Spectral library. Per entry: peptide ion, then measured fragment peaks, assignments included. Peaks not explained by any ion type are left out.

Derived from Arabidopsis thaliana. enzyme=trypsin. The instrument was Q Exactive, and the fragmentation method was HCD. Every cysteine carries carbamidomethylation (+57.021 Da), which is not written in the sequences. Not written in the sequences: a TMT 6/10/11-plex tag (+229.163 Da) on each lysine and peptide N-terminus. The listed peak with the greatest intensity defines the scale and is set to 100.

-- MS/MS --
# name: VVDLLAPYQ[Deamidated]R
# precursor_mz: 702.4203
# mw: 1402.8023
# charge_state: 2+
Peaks
{112.089, 8%}(immonium R-NH3)  {136.078, 14%}(immonium Y)  {158.095, 10%}(y1-NH3)  {169.100, 5%}(AP internal)  {175.122, 58%}(y1)  {230.174, 100%}(tag ion)
{233.132, 12%}(PY-CO internal)  {261.127, 9%}(PY internal)  {301.249, 24%}(a1)  {329.244, 33%}(b1)  {390.173, 7%}(PYQ[Deamidated] internal)  {428.312, 9%}(b2)
{543.344, 50%}(b3)  {547.261, 25%}(y4-NH3)  {564.287, 15%}(y4)  {635.323, 10%}(y5)  {656.432, 34%}(b4)  {748.406, 9%}(y6)
{769.516, 30%}(b5)  {840.553, 30%}(b6)  {861.497, 47%}(y7)  {976.525, 15%}(y8)  {1075.601, 21%}(y9)
Confidence in the match: 0.98

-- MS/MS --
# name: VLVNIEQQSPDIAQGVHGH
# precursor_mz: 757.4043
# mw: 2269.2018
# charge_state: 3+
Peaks
{110.071, 20%}(immonium H)  {156.076, 19%}(y1)  {185.092, 4%}(SP internal)  {195.087, 11%}(y2-H2O)  {198.087, 3%}(QS-H2O internal)  {213.095, 16%}(y2)
{216.097, 4%}(QS internal)  {230.169, 16%}(tag ion)  {240.096, 21%}(EQ-H2O internal)  {243.133, 3%}(IE internal)  {257.124, 8%}(QQ internal)  {258.108, 4%}(EQ internal)
{294.154, 4%}(GVH internal)  {300.115, 6%}(SPD internal)  {301.242, 6%}(a1)  {326.170, 5%}(PDI internal)  {329.237, 18%}(b1)  {350.155, 29%}(y3)
{351.165, 5%}(y3 M+1)  {397.207, 3%}(PDIA internal)  {442.321, 36%}(b2)  {449.224, 4%}(y4)  {506.244, 11%}(y5)  {541.389, 33%}(b3)
{617.279, 9%}(y6-NH3)  {627.436, 4%}(a4)  {634.304, 4%}(y6)  {655.431, 100%}(b4)  {705.338, 14%}(y7)  {740.524, 9%}(a5)
{768.515, 33%}(b5)  {869.565, 4%}(a6)  {897.556, 35%}(b6)  {1025.623, 7%}(b7)  {1026.622, 9%}(b7 M+1)  {1030.499, 14%}(y10)
{1031.504, 18%}(y10 M+1)  {1117.536, 5%}(y11)  {1118.540, 6%}(y11 M+1)
Confidence in the match: 0.99